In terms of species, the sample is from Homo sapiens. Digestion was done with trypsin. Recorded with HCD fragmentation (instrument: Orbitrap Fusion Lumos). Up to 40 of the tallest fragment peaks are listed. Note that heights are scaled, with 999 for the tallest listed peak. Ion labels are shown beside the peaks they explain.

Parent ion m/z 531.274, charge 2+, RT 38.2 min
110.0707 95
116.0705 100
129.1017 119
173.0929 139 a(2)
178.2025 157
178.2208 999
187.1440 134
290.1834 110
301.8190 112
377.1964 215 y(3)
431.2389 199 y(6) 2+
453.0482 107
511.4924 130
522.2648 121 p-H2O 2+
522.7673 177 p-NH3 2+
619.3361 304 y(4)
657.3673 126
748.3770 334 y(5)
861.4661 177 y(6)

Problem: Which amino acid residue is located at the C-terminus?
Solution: It is arginine (R).

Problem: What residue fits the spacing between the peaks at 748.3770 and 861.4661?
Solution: The residue mass of leucine or isoleucine (L/I) is 113.0841, which matches the gap of 113.0891.

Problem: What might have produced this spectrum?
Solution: {"EALEK[GG]AMR": "very strong"}